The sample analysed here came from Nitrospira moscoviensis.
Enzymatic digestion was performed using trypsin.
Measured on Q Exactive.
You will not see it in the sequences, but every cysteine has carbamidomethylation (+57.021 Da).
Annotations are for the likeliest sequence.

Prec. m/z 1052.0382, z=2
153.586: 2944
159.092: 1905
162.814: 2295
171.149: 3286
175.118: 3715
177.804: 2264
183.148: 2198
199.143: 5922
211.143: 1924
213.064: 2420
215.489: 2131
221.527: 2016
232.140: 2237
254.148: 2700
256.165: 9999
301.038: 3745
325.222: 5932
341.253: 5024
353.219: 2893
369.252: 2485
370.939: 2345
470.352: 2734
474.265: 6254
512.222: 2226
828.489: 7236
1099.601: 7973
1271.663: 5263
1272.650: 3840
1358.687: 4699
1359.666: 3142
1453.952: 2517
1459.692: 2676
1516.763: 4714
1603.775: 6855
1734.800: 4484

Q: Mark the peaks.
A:
ion	m/z
b3	256.165
y11	1099.601
y8	828.489
y17	1603.775
y4	474.265
b2	199.143
y13	1271.663
a4	341.253
y16	1516.763
y14	1358.687
y18	1734.800
y1	175.118
a2	171.149
b4	369.252
y2	232.140

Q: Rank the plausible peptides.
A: VVGLMSGTSGDGVDAALVEIGR (99%)